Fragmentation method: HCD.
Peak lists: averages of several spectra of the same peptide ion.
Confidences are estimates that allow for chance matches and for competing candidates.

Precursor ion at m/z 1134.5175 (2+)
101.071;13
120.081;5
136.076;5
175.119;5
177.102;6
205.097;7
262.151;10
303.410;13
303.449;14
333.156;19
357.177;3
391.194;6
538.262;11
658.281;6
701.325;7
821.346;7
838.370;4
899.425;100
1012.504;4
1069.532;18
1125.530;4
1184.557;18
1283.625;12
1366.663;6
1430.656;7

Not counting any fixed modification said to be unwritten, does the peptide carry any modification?
Yes, list oxidation on M8.

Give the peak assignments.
{"175.12": "y1 +R", "262.15": "y2 +S", "391.19": "y3 +E", "538.26": "y4 +F", "701.33": "y5 +Y", "899.43": "y7 +PT", "1012.50": "y8 +I", "1069.53": "y9 +G", "1184.56": "y10 +D", "1283.63": "y11 +V", "1430.66": "y12 +M[+15.9949]", "205.10": "b2 +GF", "333.16": "b3 +Q", "838.37": "b7", "1366.66": "y12-CH4SO", "658.28": "b6-NH3", "821.35": "b7-NH3", "177.10": "a2", "357.18": "QID internal", "101.07": "imm. Q", "120.08": "imm. F", "136.08": "imm. Y"}

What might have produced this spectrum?
GFQIDNYM[+15.9949]VDGIPTYFESR
Match probability: 0.99
Next best: none close

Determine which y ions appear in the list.
y1, y2, y3, y4, y5, y7, y8, y9, y10, y11 and y12.

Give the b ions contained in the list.
b2, b3 and b7.

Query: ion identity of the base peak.
m/z 899.425 is assigned as y7, that is, the last 7 residues (PTYFESR), charge 1+.

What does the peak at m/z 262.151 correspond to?
m/z 262.151 is labelled y2, which refers to the last 2 residues (SR), charge 1+.